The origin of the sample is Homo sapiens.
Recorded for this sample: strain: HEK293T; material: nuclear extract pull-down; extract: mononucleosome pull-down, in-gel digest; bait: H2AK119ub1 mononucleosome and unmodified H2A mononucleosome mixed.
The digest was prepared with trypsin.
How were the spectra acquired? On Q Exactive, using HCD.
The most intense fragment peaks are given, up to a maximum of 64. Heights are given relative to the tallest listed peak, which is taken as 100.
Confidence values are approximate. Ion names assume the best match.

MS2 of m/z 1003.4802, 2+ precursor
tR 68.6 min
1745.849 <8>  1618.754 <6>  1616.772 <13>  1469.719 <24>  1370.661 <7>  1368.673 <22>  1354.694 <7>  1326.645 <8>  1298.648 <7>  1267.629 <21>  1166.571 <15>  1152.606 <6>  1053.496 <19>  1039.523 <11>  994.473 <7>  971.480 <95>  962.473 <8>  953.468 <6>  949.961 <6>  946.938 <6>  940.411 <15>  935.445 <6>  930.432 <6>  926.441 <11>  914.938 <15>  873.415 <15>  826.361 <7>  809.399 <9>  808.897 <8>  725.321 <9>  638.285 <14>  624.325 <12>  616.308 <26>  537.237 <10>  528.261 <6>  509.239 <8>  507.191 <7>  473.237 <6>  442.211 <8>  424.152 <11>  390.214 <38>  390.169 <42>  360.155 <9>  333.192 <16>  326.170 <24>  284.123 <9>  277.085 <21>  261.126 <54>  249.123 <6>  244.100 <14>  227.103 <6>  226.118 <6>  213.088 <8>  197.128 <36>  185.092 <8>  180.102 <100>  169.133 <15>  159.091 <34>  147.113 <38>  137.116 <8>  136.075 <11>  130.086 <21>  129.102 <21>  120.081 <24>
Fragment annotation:
y1 +K 147.113
y2 +W 333.192
y3 +G 390.214
y6 +SPE(+21.98) 725.321
y7 +T 826.361
y8 +N 940.411
y9 +L 1053.496
y10 +L 1166.571
y11 +T 1267.629
y13 +TT 1469.719
y14(2+) +F 808.897
y15 +E 1745.849
y15(2+) 873.415
y16(2+) +M(+15.99) 946.938
b2 +IM(+15.99) 261.126
b3 +E 390.169
b4 +F 537.237
b5 +T 638.285
b8 +TTL 953.468
b12 1368.673
y1-H2O 129.102
y1-NH3 130.086
y16-CH4SO(2+) 914.938
b2-CH4SO 197.128
b3-CH4SO 326.170
b4-CH4SO 473.237
b8-H2O 935.445
a4 509.239
parent-CH4SO(2+) 971.480
parent-H2O(2+) 994.473
internal SP 185.092
internal FT 249.123
internal M(+15.99)E 277.085
internal M(+15.99)EF 424.152
Imm-F 120.081
Imm-W 159.091
y14(2+) M+1 809.399
Candidate sequences:
1. IM(+15.99)EFTTTLLNTSPEGWK + a sodium ion in place of a proton (+21.982 Da) (site open), probable, 90%
Taxon: Homo sapiens | Observed mass: 2004.946 Da